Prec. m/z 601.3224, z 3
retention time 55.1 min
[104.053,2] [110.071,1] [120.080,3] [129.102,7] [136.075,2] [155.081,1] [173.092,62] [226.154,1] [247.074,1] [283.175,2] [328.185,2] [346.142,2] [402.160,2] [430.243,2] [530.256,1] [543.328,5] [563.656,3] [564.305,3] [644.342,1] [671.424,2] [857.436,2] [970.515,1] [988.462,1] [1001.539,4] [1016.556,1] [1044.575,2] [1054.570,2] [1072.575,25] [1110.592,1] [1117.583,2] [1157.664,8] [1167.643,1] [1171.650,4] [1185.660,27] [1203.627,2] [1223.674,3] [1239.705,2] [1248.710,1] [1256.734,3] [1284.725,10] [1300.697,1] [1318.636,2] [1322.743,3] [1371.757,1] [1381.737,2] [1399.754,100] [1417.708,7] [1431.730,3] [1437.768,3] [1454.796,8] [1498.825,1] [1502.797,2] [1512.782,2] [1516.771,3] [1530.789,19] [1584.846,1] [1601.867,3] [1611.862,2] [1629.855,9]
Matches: {"GPKFLKSGDAAIVDMVPG": 0.99}
Mods: none
Calculated monoisotopic mass: 1800.9444 Da
Intensity explained: 81%
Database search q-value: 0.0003
Ions assigned: M immonium at 104.053, F immonium at 120.080, b2 at 155.081, y2 at 173.092, int PK at 226.154, int DM at 247.074, b3 at 283.175, int IVD at 328.185, int VDM at 346.142, b4 at 430.243, b5 at 543.328, b6 at 671.424, b10 at 1001.539, a11 at 1044.575, b11-H2O at 1054.570, b11 at 1072.575, a12 at 1157.664, b12-H2O at 1167.643, b12 at 1185.660, a13 at 1256.734, b13 at 1284.725, a14 at 1371.757, b14-H2O at 1381.737, b14 at 1399.754, a15 at 1502.797, b15-H2O at 1512.782, b15 at 1530.789, a16 at 1601.867, b16-H2O at 1611.862, b16 at 1629.855

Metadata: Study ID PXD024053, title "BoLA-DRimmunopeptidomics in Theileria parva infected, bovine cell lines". Organism of origin: Bos taurus. Prep note: protease digestion skipped.